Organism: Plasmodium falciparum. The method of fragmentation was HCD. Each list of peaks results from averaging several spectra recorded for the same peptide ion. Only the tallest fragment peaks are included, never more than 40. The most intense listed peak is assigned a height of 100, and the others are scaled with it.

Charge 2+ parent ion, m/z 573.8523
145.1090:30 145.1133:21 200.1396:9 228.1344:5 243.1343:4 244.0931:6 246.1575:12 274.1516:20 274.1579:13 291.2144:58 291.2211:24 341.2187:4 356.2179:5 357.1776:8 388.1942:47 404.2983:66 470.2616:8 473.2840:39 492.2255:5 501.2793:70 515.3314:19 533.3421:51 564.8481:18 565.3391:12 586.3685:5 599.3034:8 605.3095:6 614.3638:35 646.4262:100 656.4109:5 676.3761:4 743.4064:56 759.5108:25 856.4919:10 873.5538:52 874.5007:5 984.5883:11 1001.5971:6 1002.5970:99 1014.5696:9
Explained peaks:
mz,ion
145.1090,cleaved tag
200.1396,int. NI-28
228.1344,int. NI
243.1343,int. LE
246.1575,a1
274.1516,b1
291.2144,y1
341.2187,int. NIL
356.2179,int. ILE
388.1942,b2
404.2983,y2
470.2616,int. NILE
473.2840,a3
501.2793,b3
515.3314,y3-18
533.3421,y3
564.8481,precursor-18(2+)
565.3391,precursor-17(2+)
586.3685,a4
614.3638,b4
646.4262,y4
743.4064,b5
759.5108,y5
856.4919,b6
873.5538,y6
Top candidate: [iTRAQ4plex]-ENILEIK[iTRAQ4plex] (0.99)
Mods: an iTRAQ 4-plex tag on the N-terminus and an iTRAQ 4-plex tag on K7
Molecular formula: C46[13C]6H91N11[15N]2O15
Cleavages seen: 6 of 6